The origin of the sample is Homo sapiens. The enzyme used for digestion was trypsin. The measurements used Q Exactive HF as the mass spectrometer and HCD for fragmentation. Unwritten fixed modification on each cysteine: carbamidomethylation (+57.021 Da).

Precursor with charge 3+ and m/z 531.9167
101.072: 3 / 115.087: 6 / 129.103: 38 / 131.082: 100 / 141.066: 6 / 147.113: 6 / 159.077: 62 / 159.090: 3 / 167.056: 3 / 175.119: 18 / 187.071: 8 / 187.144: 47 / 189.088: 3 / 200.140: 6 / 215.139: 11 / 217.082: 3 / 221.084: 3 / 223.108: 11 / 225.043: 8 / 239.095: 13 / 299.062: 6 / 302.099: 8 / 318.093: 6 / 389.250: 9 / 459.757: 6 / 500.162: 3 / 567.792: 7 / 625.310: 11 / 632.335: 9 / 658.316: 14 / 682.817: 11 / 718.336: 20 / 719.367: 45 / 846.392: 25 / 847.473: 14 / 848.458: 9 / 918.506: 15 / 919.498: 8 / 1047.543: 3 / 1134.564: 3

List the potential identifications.
SAADDSEAKSNELTR [0.99]

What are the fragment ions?
131.082 a_2
141.066 b_2-H2O
159.077 b_2
175.119 y_1
187.071 int AD
187.144 int LT-CO
189.088 int SE-CO
200.140 int AK
215.139 int LT
217.082 int SE
302.099 int ADD
318.093 int DDS
389.250 y_3
459.757 y_8(2+)
567.792 y_10(2+)
625.310 y_11(2+)
632.335 y_5
682.817 y_12(2+)
718.336 y_13(2+)
719.367 y_6
918.506 y_8
1047.543 y_9
1134.564 y_10